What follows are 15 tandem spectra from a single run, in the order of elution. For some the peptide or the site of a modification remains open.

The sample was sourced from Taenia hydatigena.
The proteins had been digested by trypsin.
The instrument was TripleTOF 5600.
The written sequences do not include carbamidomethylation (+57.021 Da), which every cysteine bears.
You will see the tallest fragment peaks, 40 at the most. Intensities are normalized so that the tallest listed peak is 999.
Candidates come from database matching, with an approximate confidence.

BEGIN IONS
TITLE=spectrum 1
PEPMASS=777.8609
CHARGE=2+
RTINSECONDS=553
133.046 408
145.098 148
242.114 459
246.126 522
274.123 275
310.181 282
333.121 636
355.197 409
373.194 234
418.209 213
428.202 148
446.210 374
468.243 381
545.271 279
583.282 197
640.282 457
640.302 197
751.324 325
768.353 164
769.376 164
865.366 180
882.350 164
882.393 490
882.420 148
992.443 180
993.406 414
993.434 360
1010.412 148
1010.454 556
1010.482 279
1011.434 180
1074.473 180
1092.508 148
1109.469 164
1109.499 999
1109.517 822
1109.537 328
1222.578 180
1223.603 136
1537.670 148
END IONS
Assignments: 310.181: y2 +YK | 468.243: y4 +GT | 583.282: y5 +D | 640.302: y6 +G | 768.353: y7 +Q | 882.393: y8 +N | 1010.454: y9 +Q | 1109.517: y10 +V | 333.121: b3 +TAC | 446.210: b4 +I | 545.271: b5 +V | 751.324: y7-17 | 865.366: y8-17 | 992.443: y9-18 | 993.434: y9-17 | 1092.508: y10-17 | 428.202: b4-18 | 769.376: b7-18 | 145.098: a2 | 418.209: a4 | 246.126: CI-28 internal | 274.123: CI internal
Suggested sequence: TACIVQNQGDGTYK
Estimated confidence: confident, 99%
Molecular formula: C64H103N19O24S
Calculated monoisotopic mass: 1553.7144 Da
Explained intensity: 56%
Order taken from the database: T1-C3, G11-T12, Y13-K14

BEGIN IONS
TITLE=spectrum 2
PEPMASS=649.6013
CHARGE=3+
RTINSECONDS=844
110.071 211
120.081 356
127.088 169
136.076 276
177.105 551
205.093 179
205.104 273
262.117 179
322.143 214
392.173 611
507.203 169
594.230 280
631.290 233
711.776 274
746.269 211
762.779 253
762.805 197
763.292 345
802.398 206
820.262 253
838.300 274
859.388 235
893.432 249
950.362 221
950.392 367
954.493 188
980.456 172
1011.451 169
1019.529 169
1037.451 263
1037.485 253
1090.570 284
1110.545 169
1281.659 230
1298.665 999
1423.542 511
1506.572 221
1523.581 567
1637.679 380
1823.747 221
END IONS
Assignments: nothing assigned
Suggested sequence: no confident match

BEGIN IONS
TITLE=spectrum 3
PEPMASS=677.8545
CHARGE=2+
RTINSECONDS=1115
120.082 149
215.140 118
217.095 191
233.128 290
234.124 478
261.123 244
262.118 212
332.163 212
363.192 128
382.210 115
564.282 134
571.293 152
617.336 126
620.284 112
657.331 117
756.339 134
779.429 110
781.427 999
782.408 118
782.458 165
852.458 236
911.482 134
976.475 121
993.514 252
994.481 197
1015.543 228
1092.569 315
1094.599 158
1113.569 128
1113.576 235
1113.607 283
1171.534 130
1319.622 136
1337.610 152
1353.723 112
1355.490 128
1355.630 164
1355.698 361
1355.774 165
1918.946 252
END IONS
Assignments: 571.293: y5 | 781.427: y7 +PI | 852.458: y8 +A | 1015.543: y9 +Y | 215.140: a2 | 332.163: PYA internal
Suggested sequence: EIPYAPINPNAR
Estimated confidence: likely, 75%

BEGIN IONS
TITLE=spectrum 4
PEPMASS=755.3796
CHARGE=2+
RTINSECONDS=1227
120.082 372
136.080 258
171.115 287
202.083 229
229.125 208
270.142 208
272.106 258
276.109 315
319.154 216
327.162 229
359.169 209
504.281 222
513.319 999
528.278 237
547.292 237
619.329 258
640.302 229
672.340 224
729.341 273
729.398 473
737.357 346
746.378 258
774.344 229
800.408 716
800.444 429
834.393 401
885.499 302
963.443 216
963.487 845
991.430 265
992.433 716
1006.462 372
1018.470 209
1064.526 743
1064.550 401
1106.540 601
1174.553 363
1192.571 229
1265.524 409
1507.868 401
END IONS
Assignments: 513.319: y5 | 729.398: y7 +TD | 800.444: y8 +A | 963.487: y9 +Y | 1064.526: y10 +T | 171.115: b2 +VA | 547.292: b5 +FQT | 229.125: y2-17 | 746.378: precursor-18^2+ | 120.082: imm. F
Suggested sequence: VAFQTYATDGPIAR
Estimated confidence: likely, 75%

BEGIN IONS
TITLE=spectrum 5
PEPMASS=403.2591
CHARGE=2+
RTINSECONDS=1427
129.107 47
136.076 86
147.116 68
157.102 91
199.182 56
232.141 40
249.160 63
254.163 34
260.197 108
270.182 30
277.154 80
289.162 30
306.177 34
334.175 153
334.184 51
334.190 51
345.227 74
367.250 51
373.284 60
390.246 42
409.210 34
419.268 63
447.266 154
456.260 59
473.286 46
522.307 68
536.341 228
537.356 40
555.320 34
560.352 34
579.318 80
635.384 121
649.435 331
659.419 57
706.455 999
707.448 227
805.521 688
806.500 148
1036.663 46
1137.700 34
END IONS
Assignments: 147.116: y1 +K | 260.197: y2 +I | 373.284: y3 +L | 536.341: y4 +Y | 649.435: y5 +L | 706.455: y6 +G | 270.182: b3 +VGL | 659.419: b6 +YLI | 805.521: precursor | 249.160: LY-28 internal | 277.154: LY internal | 447.266: GLYL internal | 136.076: imm. Y
Suggested sequence: VGLYLIK
Estimated confidence: probable, 90%
Molecular formula: C40H68N8O9
Calculated monoisotopic mass: 804.5109 Da
Explained intensity: 62%
Source protein: Glucose-6-phosphate 1-dehydrogenase (TcWFU_000914, A0ABR4QGG6)
Order taken from the database: none

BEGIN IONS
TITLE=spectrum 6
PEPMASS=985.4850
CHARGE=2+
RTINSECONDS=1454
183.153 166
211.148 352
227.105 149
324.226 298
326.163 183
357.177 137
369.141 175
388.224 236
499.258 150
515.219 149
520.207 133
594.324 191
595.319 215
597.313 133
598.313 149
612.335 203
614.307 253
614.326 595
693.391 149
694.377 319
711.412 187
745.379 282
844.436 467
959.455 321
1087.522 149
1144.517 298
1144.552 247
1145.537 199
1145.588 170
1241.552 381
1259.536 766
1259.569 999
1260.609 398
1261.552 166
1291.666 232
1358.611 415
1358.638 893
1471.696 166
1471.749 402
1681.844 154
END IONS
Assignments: 388.224: y3 +VNR | 614.326: y5 +PE | 745.379: y6 +M | 844.436: y7 +V | 959.455: y8 +D | 1087.522: y9 +Q | 1144.552: y10 +G | 1259.569: y11 +D | 1358.638: y12 +V | 1471.696: y13 +L | 1681.844: y15 +PI | 499.258: b5 | 612.335: b6 +L | 711.412: b7 +V | 1241.552: y11-18 | 369.141: b4-17 | 594.324: b6-18 | 595.319: b6-17 | 693.391: b7-18 | 694.377: b7-17 | 324.226: PIL internal
Suggested sequence: SNSPILVDGQDVMPEVNR
Estimated confidence: confident, 99%
Molecular formula: C82H136N24O30S
Calculated monoisotopic mass: 1968.9575 Da
Explained intensity: 58%
Source protein: Glucose-6-phosphate isomerase (TcWFU_007616, A0ABR4Q9E7)
Order taken from the database: S1-S3, P4-I5, P14-E15, V16-R18

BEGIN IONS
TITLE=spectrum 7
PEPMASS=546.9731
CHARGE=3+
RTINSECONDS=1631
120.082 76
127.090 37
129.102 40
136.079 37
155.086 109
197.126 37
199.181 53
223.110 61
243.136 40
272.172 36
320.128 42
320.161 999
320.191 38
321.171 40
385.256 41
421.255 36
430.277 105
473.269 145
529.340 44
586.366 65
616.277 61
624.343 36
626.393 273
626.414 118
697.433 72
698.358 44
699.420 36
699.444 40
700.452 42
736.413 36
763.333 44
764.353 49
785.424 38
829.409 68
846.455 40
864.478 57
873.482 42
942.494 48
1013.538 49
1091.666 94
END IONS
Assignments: 430.277: y4 | 529.340: y5 +V | 626.393: y6 +P | 697.433: y7 +A | 829.409: b7 | 942.494: b8 +I | 1013.538: b9 +A
Suggested sequence: KPIGLCCIAPVLAAR
Estimated confidence: probable, 90%
Molecular formula: C72H127N21O18S2
Calculated monoisotopic mass: 1637.9109 Da
Explained intensity: 20%
Order taken from the database: K1-C7, L12-R15

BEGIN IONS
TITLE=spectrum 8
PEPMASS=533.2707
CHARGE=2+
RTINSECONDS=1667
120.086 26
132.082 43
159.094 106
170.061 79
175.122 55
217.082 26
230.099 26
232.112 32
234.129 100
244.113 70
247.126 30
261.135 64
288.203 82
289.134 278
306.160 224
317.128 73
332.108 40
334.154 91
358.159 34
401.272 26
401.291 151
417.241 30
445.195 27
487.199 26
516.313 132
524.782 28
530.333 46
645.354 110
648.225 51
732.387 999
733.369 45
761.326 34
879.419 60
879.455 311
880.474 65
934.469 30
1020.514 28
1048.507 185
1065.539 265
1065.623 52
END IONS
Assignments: 288.203: y2 +IR | 401.291: y3 +I | 516.313: y4 +D | 645.354: y5 +E | 732.387: y6 +S | 879.455: y7 +F | 334.154: b2 +WF | 306.160: a2 | 1065.539: precursor | 217.082: SE internal | 332.108: SED internal | 358.159: EDI internal | 445.195: SEDI internal | 159.094: imm. W
Suggested sequence: WFSEDIIR
Estimated confidence: confident, 99%
Molecular formula: C50H72N12O14
Calculated monoisotopic mass: 1064.5291 Da
Explained intensity: 62%
Source protein: NLGase (TASK_LOCUS4989, A0A158R880)
Order taken from the database: I7-R8

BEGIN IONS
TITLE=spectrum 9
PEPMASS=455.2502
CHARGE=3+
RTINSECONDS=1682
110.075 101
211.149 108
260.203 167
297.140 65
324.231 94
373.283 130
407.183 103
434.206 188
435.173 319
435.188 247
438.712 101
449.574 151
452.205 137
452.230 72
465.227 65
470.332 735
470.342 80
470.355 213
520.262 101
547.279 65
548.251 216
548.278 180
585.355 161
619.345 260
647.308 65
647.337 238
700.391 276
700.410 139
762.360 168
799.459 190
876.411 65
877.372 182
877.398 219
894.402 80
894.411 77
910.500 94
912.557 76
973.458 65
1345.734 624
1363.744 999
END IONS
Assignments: 373.283: y3 +LLK | 470.332: y4 +P | 585.355: y5 +D | 700.391: y6 +D | 799.459: y7 +V | 912.557: y8 +L | 452.205: b3 +QWH | 894.411: b7 | 297.140: b2-18 | 435.173: b3-17 | 547.279: b4-18 | 647.337: b5-17 | 762.360: b6-17 | 876.411: b7-18 | 438.712: b7-18^2+ | 973.458: b8-18 | 449.574: precursor-17^3+ | 1363.744: precursor | 324.231: PLL internal
Suggested sequence: QWHLVDDPLLK
Estimated confidence: confident, 99%
Molecular formula: C64H98N16O17
Calculated monoisotopic mass: 1362.7296 Da
Explained intensity: 54%
Order taken from the database: Q1-H3, L9-K11

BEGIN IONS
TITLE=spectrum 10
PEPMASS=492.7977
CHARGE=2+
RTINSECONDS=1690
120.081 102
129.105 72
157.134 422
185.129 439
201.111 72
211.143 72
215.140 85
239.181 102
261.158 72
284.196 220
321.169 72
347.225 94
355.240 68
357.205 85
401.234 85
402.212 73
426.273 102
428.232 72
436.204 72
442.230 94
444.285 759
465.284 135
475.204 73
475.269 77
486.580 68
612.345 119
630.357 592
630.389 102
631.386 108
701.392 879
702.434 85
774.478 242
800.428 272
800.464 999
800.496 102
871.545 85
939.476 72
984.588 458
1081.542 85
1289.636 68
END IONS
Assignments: 347.225: y3 +SIK | 444.285: y4 +P | 630.357: y5 +W | 701.392: y6 +A | 800.464: y7 +V | 185.129: b2 +AL | 284.196: b3 +V | 355.240: b4 +A | 426.273: y4-18 | 612.345: y5-18 | 157.134: a2 | 984.588: precursor
Suggested sequence: ALVAWPSIK
Estimated confidence: confident, 99%
Molecular formula: C48H77N11O11
Calculated monoisotopic mass: 983.5804 Da
Explained intensity: 66%
Order taken from the database: A1-L2, S7-K9

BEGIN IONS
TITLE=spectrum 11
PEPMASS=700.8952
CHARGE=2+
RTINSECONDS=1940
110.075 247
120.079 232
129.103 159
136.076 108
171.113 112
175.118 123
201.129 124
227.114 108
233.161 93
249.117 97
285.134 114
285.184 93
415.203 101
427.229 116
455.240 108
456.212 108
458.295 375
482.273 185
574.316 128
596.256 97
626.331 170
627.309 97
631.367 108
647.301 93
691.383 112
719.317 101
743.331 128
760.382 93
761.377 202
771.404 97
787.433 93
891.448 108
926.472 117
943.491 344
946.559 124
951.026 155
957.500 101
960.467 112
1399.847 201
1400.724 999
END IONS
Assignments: 458.295: y4 | 946.559: y8 | 455.240: b4 | 943.491: b8 | 129.103: y1-18 | 120.079: imm. F
Suggested sequence: AFVHFILDPITK
Estimated confidence: possible, 60%

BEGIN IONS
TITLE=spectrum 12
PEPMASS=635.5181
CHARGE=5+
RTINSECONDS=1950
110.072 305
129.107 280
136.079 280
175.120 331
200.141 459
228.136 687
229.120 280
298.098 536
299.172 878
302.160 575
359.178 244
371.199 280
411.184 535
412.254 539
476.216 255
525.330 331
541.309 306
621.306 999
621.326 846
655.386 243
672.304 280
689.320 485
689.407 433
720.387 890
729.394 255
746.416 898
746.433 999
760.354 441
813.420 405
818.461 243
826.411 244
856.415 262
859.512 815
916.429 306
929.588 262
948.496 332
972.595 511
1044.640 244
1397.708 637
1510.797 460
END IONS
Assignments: 371.199: y3 +SHK | 541.309: y5 +GI | 1397.708: y12 | 1510.797: y13 +L | 813.420: y14^2+ +D | 298.098: b2 +HC | 411.184: b3 +L | 621.326: b5 +PI | 720.387: b6 +V | 948.496: b8 +LD | 302.160: b5-18^2+ | 110.072: imm. H | 136.079: imm. Y
Suggested sequence: HCLPIVLDVGSDNQDLLNDTHYLGISHK
Estimated confidence: probable, 90%
Molecular formula: C138H217N39O45S
Calculated monoisotopic mass: 3172.5611 Da
Explained intensity: 34%
Source protein: Malic enzyme (TcWFU_007882, A0ABR4Q9X2)
Order taken from the database: H1-C2, P4-I5, L7-D8, V9-Q14, L17-L23, G24-I25, S26-K28

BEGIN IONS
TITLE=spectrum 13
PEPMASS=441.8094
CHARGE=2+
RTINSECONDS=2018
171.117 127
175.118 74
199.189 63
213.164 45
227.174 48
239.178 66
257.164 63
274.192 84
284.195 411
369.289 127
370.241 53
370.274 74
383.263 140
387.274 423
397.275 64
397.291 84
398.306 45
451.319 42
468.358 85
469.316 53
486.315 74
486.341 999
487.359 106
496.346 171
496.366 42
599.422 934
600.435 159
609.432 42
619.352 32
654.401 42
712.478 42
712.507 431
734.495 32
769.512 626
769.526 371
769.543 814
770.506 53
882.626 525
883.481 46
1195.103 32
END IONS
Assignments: 175.118: y1 +R | 274.192: y2 +V | 387.274: y3 +L | 486.341: y4 +V | 599.422: y5 +L | 712.507: y6 +L | 769.526: y7 +G | 284.195: b3 +IGL | 397.275: b4 +L | 496.346: b5 +V | 609.432: b6 +L | 257.164: y2-17 | 370.241: y3-17 | 469.316: y4-17 | 227.174: LL internal | 383.263: GLLV internal
Suggested sequence: IGLLVLVR
Estimated confidence: confident, 99%
Molecular formula: C42H79N11O9
Calculated monoisotopic mass: 881.6062 Da
Explained intensity: 56%
Source protein: Beta-galactosidase (TASK_LOCUS7110, A0A0R3W9I1)
Order taken from the database: none

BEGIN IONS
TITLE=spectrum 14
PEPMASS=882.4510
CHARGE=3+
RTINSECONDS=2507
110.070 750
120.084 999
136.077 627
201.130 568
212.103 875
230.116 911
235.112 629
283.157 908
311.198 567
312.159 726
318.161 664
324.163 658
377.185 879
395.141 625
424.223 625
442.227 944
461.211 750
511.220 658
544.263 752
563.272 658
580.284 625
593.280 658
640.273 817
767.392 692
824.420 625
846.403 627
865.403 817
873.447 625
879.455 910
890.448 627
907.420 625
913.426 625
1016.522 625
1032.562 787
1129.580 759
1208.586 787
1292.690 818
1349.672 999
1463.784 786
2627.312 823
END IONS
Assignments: 879.455: y7 | 1016.522: y8 +H | 1292.690: y10 +YL | 1349.672: y11 +G | 230.116: b2 +TQ | 377.185: b3 +F | 212.103: b2-18 | 593.280: b5-18 | 907.420: b8-17 | 110.070: imm. H | 136.077: imm. Y
Suggested sequence: TQFYAAEITSALGYLHSQNIVYR
Estimated confidence: likely, 70%

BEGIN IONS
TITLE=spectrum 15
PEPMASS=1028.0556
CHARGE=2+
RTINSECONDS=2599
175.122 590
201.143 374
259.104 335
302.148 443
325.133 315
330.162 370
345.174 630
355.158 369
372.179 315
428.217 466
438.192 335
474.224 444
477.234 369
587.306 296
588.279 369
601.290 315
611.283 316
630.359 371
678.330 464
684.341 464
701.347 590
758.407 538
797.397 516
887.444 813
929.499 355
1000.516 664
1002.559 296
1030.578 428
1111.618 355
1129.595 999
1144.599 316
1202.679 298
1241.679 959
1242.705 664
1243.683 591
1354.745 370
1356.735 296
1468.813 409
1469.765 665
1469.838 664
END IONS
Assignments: 175.122: y1 +R | 758.407: y8 | 887.444: y9 +E | 1241.679: y12 +IQL | 1354.745: y13 +I | 1468.813: y14 +N | 330.162: b3 +TLD | 474.224: b5 +SG | 587.306: b6 +I | 701.347: b7 +N | 797.397: b8-17
Suggested sequence: TLDSGINIIQLEEAAGAAIR
Estimated confidence: probable, 90%
Molecular formula: C88H151N25O31
Calculated monoisotopic mass: 2054.1008 Da
Explained intensity: 31%
Order taken from the database: T1-D3, S4-G5, I9-L11, E13-I19